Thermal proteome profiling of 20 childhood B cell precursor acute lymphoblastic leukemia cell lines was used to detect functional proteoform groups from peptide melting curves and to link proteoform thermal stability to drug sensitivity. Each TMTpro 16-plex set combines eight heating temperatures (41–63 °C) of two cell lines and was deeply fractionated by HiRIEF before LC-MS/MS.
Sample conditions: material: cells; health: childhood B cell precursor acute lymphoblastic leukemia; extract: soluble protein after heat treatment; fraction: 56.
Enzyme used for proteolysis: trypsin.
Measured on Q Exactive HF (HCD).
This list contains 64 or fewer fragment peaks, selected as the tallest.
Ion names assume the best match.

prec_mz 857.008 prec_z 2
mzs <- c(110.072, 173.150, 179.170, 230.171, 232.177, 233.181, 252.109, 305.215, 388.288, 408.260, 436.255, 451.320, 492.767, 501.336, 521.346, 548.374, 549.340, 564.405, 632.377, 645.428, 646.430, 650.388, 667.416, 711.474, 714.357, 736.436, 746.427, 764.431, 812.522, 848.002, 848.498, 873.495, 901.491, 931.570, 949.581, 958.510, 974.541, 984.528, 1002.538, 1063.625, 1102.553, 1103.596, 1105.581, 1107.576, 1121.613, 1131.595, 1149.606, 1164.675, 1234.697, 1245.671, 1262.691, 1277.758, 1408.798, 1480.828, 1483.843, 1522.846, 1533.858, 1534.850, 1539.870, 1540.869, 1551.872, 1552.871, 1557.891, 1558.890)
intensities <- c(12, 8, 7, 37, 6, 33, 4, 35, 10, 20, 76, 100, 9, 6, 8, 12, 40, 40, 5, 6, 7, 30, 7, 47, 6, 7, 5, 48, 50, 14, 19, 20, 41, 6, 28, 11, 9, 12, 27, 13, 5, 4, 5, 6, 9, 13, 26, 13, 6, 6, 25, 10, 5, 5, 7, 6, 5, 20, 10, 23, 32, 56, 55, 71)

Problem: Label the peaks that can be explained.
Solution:
451.320  y1 +K(+304.21)
564.405  y2 +I
711.474  y3 +F
812.522  y4 +T
949.581  y5 +H
1063.625  y6 +N
1164.675  y7 +T
1277.758  y8 +L
436.255  b1 +(+304.21)-M
549.340  b2 +L
650.388  b3 +T
764.431  b4 +N
901.491  b5 +H
1002.538  b6 +T
1149.606  b7 +F
1262.691  b8 +I
931.570  y5-H2O
632.377  b3-H2O
746.427  b4-H2O
984.528  b6-H2O
492.767  b6-H2O 2+
1131.595  b7-H2O
1245.671  b8-NH3
408.260  a1
521.346  a2
736.436  a4
873.495  a5
974.541  a6
1121.613  a7
1234.697  a8
848.002  p-H2O 2+
848.498  p-NH3 2+
252.109  int(NH)
110.072  immonium H
305.215  tag ion

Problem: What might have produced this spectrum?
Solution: (+304.21)-MLTNHTFIK(+304.21) [very high, 99%]

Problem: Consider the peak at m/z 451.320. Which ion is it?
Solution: m/z 451.320 is assigned as y1, that is, the last residue (K), charge 1+.

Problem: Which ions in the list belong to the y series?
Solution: y1, y2, y3, y4, y5, y6, y7 and y8.

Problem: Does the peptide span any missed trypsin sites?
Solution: No site was missed.

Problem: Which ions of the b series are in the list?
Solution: b1, b2, b3, b4, b5, b6, b7 and b8.